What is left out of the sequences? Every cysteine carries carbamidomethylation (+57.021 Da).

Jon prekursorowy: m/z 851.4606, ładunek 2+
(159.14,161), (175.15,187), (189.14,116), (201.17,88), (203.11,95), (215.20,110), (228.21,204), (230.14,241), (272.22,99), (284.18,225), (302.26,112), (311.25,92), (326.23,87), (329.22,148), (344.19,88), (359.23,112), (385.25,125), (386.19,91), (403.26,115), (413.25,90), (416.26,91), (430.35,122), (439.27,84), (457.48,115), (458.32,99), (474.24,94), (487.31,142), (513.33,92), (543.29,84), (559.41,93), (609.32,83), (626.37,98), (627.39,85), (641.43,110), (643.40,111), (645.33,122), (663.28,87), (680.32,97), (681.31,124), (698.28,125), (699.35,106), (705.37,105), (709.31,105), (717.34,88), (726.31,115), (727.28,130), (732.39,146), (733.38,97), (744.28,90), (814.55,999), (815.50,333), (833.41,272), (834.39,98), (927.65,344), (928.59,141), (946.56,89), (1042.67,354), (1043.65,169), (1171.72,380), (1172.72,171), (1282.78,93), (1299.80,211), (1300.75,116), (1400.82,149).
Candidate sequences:
* TSLTQEDLPSSLAALR: 99%
Chemical formula: C72H124N20O27
Monoisotopic mass: 1700.8945 Da
Intensity explained: 51%
Bonds covered: 11 of 15
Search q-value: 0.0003
Protein: 3'-phosphate/5'-hydroxy nucleic acid ligase (Tb10.26.0830, Q389M0)
Location: 132-147
Protein's organism: Trypanosoma brucei
Measured neutral mass: 1700.907 Da
Order taken from the database: T1-S2, P9-S11, A14-L15
Ion assignments: [(175.15, "y1"), (359.23, "y3"), (430.35, "y4"), (543.29, "y5"), (814.55, "y8"), (927.65, "y9"), (1042.67, "y10"), (1171.72, "y11"), (1299.80, "y12"), (1400.82, "y13"), (189.14, "b2"), (302.26, "b3"), (403.26, "b4"), (1282.78, "y12-NH3"), (284.18, "b3-H2O"), (385.25, "b4-H2O"), (513.33, "b5-H2O"), (643.40, "b6-NH3"), (815.50, "y8 isotope"), (928.59, "y9 isotope"), (1043.65, "y10 isotope"), (1172.72, "y11 isotope"), (1300.75, "y12 isotope")]

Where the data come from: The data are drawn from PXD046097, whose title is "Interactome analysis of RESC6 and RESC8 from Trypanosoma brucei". Sample source (organism): Trypanosoma brucei. Sample details: strain: procyclic form 29-13; material: mitochondrial extract; extract: streptavidin pulldown of biotinylated proteins; genotype: RESC8-TurboID, RESC14 RNAi. The proteins were cleaved with trypsin. Acquisition details: instrument Orbitrap Fusion Lumos, fragmentation HCD. Fragment masses are of low resolution, good to about 0.5 m/z.